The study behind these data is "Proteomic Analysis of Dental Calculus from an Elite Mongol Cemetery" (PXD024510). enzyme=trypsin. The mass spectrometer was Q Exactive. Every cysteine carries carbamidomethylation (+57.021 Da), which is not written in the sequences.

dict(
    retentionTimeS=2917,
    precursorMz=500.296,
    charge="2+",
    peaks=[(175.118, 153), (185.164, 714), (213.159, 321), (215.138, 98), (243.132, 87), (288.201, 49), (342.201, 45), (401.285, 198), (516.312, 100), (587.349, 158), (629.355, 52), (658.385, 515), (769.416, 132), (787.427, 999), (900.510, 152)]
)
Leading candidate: VLEAADILR (secure, 99%)
Modifications: none
Chemical formula: C44H78N12O14
Explained intensity: 99%
Backbone bonds with an ion: 8 of 8
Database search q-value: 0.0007
Order not shown by the fragments: none
Peak identities:
y1	175.118
a2	185.164
b2	213.159
LE-CO internal	215.138
LE internal	243.132
y2	288.201
b3	342.201
y3	401.285
y4	516.312
y5	587.349
y6	658.385
y7-H2O	769.416
y7	787.427
y8	900.510